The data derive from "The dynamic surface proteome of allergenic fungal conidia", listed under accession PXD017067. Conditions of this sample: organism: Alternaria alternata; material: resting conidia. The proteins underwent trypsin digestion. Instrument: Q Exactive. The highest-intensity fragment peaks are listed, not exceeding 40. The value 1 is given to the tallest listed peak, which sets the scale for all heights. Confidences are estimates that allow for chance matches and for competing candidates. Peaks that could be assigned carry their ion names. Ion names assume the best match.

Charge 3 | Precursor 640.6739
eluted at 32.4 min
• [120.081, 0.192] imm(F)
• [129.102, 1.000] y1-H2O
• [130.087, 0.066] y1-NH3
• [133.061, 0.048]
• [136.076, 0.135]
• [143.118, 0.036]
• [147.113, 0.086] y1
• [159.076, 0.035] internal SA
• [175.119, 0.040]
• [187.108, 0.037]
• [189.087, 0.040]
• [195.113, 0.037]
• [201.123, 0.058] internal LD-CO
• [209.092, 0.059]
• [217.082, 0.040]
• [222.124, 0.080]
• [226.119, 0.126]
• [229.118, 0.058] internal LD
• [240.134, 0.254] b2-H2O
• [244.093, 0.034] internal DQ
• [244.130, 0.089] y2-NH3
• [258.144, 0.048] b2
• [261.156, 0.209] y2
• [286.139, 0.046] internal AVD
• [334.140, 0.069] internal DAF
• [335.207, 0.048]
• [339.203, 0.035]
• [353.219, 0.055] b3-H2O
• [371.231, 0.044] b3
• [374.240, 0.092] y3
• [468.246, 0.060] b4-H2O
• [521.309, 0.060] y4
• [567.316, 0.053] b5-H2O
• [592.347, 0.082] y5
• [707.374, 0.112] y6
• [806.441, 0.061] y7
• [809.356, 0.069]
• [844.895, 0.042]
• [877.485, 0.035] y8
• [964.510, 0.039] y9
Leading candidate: EKLDVKDQSAVDAFLNK 99%
Precursor mass error: -0.1 ppm
Explained intensity: 77%
Source protein: Enolase (ENO, Q9HDT3)
Residues: 80-96
Order not shown by the fragments: E1-K2, D4-Q8